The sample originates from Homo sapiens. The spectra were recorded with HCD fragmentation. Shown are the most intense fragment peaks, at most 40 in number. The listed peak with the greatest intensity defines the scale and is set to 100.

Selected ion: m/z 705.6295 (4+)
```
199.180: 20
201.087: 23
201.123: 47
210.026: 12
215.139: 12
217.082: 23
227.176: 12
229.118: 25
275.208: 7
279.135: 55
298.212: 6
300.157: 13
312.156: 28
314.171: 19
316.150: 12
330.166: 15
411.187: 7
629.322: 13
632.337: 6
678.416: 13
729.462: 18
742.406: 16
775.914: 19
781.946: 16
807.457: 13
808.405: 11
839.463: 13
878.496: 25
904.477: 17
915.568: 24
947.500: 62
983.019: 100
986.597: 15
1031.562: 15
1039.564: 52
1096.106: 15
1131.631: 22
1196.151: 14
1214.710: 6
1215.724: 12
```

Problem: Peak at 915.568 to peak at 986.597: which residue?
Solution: Gap: 71.029 | Match: alanine (A) | Residue mass: 71.037

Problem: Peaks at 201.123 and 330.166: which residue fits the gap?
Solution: The difference is 129.043, which corresponds to glutamate (E), residue mass 129.043.

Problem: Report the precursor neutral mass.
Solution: A neutral mass of 2818.489 Da follows from (m/z − 1.00728) × 4.

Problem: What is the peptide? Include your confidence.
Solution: LSEVEALLASEDYGKDLASVNNLLKK [99%]

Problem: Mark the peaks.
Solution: 275.21: y2 | 729.46: y6 | 915.57: y8 | 986.60: y9 | 1214.71: y11 | 781.95: y14++ | 839.46: y15++ | 947.50: y17++ | 983.02: y18++ | 1039.56: y19++ | 1096.11: y20++ | 1131.63: y21++ | 1196.15: y22++ | 201.12: b2 | 330.17: b3 | 629.32: b6 | 742.41: b7 | 312.16: b3-H2O | 199.18: int(LL-CO) | 201.09: int(EA) | 217.08: int(SE) | 227.18: int(LL) | 229.12: int(EV) | 298.21: int(ALL) | 300.16: int(VEA) | 314.17: int(EAL) | 316.15: int(SEV)